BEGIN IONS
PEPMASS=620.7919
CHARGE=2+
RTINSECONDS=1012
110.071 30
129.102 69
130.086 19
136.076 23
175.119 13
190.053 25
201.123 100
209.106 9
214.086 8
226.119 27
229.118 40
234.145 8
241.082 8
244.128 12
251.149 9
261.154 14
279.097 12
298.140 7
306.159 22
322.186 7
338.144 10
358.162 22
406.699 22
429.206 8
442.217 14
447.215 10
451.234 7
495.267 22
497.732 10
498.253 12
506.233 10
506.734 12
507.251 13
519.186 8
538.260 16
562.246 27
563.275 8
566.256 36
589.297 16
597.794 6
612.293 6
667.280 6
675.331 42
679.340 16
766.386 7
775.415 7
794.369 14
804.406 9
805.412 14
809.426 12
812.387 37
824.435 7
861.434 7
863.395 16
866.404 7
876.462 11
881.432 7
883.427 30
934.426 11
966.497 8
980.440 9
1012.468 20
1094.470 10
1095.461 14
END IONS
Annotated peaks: 201.123 = a2, 129.102 = y1-H2O, 675.331 = y6, 229.118 = b2, 812.387 = y7, 566.256 = b5, 110.071 = imm(H), 883.427 = y8, 562.246 = y5, 406.699 = y7²⁺, 358.162 = b3, 1012.468 = y9, 130.086 = y1-NH3, 679.340 = b6, 538.260 = a5, 442.217 = y8²⁺, 261.154 = y2, 794.369 = b7, 244.128 = y2-NH3, 506.734 = y9²⁺, 497.732 = y9-H2O²⁺, 1094.470 = b10, 338.144 = int. EAH, 447.215 = y4, 980.440 = b9, 251.149 = int. HI, 563.275 = y10²⁺, 429.206 = y4-H2O, 322.186 = int. AHI, 866.404 = y8-NH3
ID: DLEAHIDS(fo)ANK
Certainty: 85%
Formula: C51H81N15O21; Precursor mass error: -3.1 ppm; Matched intensity: 63%; Bond coverage: 9 of 10; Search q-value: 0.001; Precursor neutral mass: 1239.569 Da; Order not fixed by the main ion series: S8-A9

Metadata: Protein cleavage by trypsin. Data were collected with HCD fragmentation on Orbitrap Fusion Lumos.